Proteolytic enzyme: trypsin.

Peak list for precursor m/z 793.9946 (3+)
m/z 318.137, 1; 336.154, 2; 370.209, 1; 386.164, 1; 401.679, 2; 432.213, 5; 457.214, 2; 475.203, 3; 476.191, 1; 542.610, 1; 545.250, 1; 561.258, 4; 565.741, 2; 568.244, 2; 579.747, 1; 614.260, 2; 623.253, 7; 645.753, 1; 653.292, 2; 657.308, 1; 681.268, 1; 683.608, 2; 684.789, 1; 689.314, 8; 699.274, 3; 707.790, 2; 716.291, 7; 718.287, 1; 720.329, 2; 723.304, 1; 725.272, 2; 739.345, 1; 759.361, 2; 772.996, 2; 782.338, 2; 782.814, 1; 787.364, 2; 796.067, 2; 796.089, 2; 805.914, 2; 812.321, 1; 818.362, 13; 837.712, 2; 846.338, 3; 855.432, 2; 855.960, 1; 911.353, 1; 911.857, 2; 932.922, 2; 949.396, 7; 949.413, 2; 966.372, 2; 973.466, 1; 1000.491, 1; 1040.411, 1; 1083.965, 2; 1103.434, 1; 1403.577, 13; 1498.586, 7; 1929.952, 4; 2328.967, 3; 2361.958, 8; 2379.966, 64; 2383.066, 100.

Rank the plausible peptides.
IGDTHEGTATM(+15.99)DWMEQEQER, 0.99

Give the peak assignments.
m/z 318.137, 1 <b6-H2O++>; 336.154, 2 <y5-H2O++>; 370.209, 1 <unassigned>; 386.164, 1 <int. QEQ>; 401.679, 2 <unassigned>; 432.213, 5 <y3>; 457.214, 2 <unassigned>; 475.203, 3 <y7++>; 476.191, 1 <unassigned>; 542.610, 1 <unassigned>; 545.250, 1 <unassigned>; 561.258, 4 <y4>; 565.741, 2 <b11++>; 568.244, 2 <y8++>; 579.747, 1 <unassigned>; 614.260, 2 <unassigned>; 623.253, 7 <b12++>; 645.753, 1 <unassigned>; 653.292, 2 <b6>; 657.308, 1 <unassigned>; 681.268, 1 <unassigned>; 683.608, 2 <unassigned>; 684.789, 1 <unassigned>; 689.314, 8 <y5>; 699.274, 3 <y10++>; 707.790, 2 <unassigned>; 716.291, 7 <b13++>; 718.287, 1 <unassigned>; 720.329, 2 <unassigned>; 723.304, 1 <unassigned>; 725.272, 2 <unassigned>; 739.345, 1 <unassigned>; 759.361, 2 <unassigned>; 772.996, 2 <unassigned>; 782.338, 2 <unassigned>; 782.814, 1 <unassigned>; 787.364, 2 <unassigned>; 796.067, 2 <unassigned>; 796.089, 2 <unassigned>; 805.914, 2 <unassigned>; 812.321, 1 <unassigned>; 818.362, 13 <y6>; 837.712, 2 <unassigned>; 846.338, 3 <b15++>; 855.432, 2 <unassigned>; 855.960, 1 <unassigned>; 911.353, 1 <unassigned>; 911.857, 2 <unassigned>; 932.922, 2 <unassigned>; 949.396, 7 <y7>; 949.413, 2 <unassigned>; 966.372, 2 <b17-NH3++>; 973.466, 1 <unassigned>; 1000.491, 1 <unassigned>; 1040.411, 1 <unassigned>; 1083.965, 2 <unassigned>; 1103.434, 1 <b19++>; 1403.577, 13 <unassigned>; 1498.586, 7 <y11>; 1929.952, 4 <unassigned>; 2328.967, 3 <unassigned>; 2361.958, 8 <unassigned>; 2379.966, 64 <prec>; 2383.066, 100 <unassigned>.

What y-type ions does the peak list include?
y3, y4, y5, y6, y7, y8, y10 and y11.